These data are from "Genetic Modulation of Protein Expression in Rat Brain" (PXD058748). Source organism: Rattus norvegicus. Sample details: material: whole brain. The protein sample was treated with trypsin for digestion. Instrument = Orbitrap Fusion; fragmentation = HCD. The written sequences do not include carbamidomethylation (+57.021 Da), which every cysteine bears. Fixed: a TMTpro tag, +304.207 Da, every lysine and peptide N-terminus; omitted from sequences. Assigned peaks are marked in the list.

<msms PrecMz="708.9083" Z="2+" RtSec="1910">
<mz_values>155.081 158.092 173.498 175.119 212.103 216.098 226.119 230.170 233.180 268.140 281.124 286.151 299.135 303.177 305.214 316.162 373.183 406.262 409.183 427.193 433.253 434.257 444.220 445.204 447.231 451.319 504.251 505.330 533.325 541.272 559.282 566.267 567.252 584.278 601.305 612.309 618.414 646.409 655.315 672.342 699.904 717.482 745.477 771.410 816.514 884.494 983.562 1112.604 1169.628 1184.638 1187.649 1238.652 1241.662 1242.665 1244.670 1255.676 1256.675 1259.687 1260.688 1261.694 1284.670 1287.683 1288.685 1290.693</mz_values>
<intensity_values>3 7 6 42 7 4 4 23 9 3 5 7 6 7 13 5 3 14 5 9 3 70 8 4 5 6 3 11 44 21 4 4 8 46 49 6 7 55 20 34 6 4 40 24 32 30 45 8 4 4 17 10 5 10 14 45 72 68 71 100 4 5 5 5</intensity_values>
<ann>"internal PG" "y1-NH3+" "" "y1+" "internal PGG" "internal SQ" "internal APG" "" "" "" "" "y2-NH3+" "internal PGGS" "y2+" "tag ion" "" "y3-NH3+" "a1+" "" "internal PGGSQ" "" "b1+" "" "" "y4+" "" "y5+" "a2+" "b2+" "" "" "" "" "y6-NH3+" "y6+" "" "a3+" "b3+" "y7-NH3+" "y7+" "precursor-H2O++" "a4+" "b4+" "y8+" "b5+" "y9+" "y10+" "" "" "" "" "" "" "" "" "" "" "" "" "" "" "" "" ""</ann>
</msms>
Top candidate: EVLVAPGGSQR
Conf.: 0.99
Mods: only the fixed ones | Theoretical neutral mass: 1415.8057 Da | Mass error: -2.6 ppm | Bonds covered: 9 of 10 | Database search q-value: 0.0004 | Source protein: Calcium dependent secretion activator 2 (Cadps2, A0A8I6GDI0) | Position in protein: 21-31 | Species: Rattus norvegicus | Precursor neutral mass: 1415.802 Da